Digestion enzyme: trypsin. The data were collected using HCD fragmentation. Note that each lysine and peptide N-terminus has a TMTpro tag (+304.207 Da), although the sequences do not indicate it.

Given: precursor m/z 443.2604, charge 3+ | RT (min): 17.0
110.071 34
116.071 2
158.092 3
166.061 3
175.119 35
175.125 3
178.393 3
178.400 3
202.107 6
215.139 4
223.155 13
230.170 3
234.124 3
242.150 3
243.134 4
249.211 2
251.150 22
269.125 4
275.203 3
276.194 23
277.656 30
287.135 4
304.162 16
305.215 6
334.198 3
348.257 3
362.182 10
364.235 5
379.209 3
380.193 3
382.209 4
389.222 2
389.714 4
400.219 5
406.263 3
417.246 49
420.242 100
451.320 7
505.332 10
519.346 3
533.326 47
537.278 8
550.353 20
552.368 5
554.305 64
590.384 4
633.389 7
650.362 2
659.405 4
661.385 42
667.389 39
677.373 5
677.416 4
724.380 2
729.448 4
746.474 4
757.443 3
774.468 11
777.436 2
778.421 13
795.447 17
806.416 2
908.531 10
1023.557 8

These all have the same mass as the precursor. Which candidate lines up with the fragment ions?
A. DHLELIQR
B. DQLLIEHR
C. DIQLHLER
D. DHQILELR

Candidate C: DIQLHLER.

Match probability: 0.99
Fragment ions: {"immonium H": 110.071, "y1-NH3+": 158.092, "y1+": 175.119, "internal LE-CO": 215.139, "internal LH-CO": 223.155, "internal IQ": 242.150, "internal LE": 243.134, "internal LH": 251.150, "y4++": 277.656, "y2-NH3+": 287.135, "y2+": 304.162, "cleaved tag": 305.215, "y5++": 334.198, "internal HLE-H2O": 362.182, "internal LHL": 364.235, "internal QLH": 379.209, "internal HLE": 380.193, "y6-H2O++": 389.222, "y6-NH3++": 389.714, "y3-NH3+": 400.219, "y3+": 417.246, "b1+": 420.242, "a2+": 505.332, "b2+": 533.326, "y4-NH3+": 537.278, "y4+": 554.305, "a3+": 633.389, "y5-NH3+": 650.362, "b3+": 661.385, "y5+": 667.389, "a4+": 746.474, "b4-NH3+": 757.443, "b4+": 774.468, "y6-H2O+": 777.436, "y6-NH3+": 778.421, "y6+": 795.447, "y7+": 908.531}